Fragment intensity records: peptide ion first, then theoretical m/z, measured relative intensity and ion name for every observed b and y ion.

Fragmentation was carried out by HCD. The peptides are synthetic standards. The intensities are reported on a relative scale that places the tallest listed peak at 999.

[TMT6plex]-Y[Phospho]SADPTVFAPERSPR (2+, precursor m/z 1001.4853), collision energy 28
175.12	20	y(1)
272.17	70	y(2)
359.20	30	y(3)
473.20	30	b(1)
515.30	50	y(4)
628.84	90	y(11)²⁺
631.27	20	b(3)
741.40	70	y(6)
746.30	999	b(4)
765.39	20	y(14)²⁺
812.44	40	y(7)
959.51	40	y(8)
1043.46	10	b(7)
1058.57	10	y(9)
1190.53	20	b(8)
1256.67	310	y(11)
1261.57	20	b(9)

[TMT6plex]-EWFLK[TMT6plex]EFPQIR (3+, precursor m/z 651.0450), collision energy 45
175.12	959	y(1)
288.20	130	y(2)
359.21	999	b(1)
416.26	40	y(3)
513.31	559	y(4)
545.29	639	b(2)
573.85	50	y(7)²⁺
581.85	559	b(5)²⁺
630.39	50	y(8)²⁺
646.38	719	b(6)²⁺
660.38	599	y(5)
692.36	769	b(3)
703.92	70	y(9)²⁺
719.91	180	b(7)²⁺
768.44	20	b(8)²⁺
789.43	210	y(6)
796.96	60	y(10)²⁺
805.44	330	b(4)
832.47	30	b(9)²⁺
1146.68	80	y(7)
1259.77	50	y(8)
1291.75	20	b(6)
1406.84	40	y(9)
1438.81	70	b(7)

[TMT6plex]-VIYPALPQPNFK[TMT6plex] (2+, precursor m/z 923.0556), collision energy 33
329.24	889	b(1)
376.28	210	y(1)
442.32	999	b(2)
480.28	50	y(6)²⁺
523.34	110	y(2)
536.82	20	y(7)²⁺
605.39	849	b(3)
620.87	30	y(9)²⁺
637.39	10	y(3)
734.44	579	y(4)
773.48	200	b(5)
862.50	20	y(5)
886.56	270	b(6)
959.55	539	y(6)
1072.64	60	y(7)
1111.67	50	b(8)
1143.67	20	y(8)
1240.73	240	y(9)
1403.79	50	y(10)
1516.87	20	y(11)

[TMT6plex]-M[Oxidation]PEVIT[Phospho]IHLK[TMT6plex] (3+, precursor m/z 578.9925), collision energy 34
313.71	779	y(3)²⁺
370.26	130	y(4)²⁺
376.28	689	y(1)
377.21	120	b(1)
489.36	999	y(2)
603.30	120	b(3)
623.81	10	b(8)²⁺
626.42	579	y(3)
679.89	10	y(9)²⁺
702.37	190	b(4)
739.50	40	y(4)
815.45	60	b(5)

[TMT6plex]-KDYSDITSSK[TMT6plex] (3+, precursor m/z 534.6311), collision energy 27
275.67	10	y(3)²⁺
318.68	20	b(3)²⁺
326.20	50	y(4)²⁺
362.20	30	b(4)²⁺
376.28	300	y(1)
382.74	10	y(5)²⁺
419.71	180	b(5)²⁺
463.31	539	y(2)
473.29	240	b(2)
476.25	130	b(6)²⁺
526.78	320	b(7)²⁺
550.34	959	y(3)
636.36	130	b(3)
651.39	999	y(4)
723.39	110	b(4)
764.47	50	y(5)
838.41	899	b(5)
879.50	30	y(6)
951.50	140	b(6)
1052.55	10	b(7)

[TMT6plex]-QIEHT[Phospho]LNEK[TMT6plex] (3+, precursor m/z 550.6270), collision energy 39
358.23	300	b(1)
369.21	410	b(4)²⁺
376.28	529	y(1)
459.72	110	b(5)²⁺
471.31	300	b(2)
505.32	350	y(2)
600.36	999	b(3)
619.36	679	y(3)
732.45	220	y(4)
737.41	120	b(4)

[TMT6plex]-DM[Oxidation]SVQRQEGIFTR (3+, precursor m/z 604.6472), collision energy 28
175.12	999	y(1)
276.17	100	y(2)
345.20	669	b(1)
423.24	190	y(3)
481.75	270	b(6)²⁺
492.23	70	b(2)
503.78	60	y(8)²⁺
536.32	30	y(4)
545.78	70	b(7)²⁺
567.80	50	y(9)²⁺
579.26	150	b(3)
593.34	579	y(5)
610.30	270	b(8)²⁺
617.34	240	y(10)²⁺
638.81	70	b(9)²⁺
660.85	160	y(11)²⁺
678.33	150	b(4)
695.35	230	b(10)²⁺
722.38	140	y(6)
734.37	160	y(12)²⁺
768.89	160	b(11)²⁺
806.39	70	b(5)
819.41	110	b(12)²⁺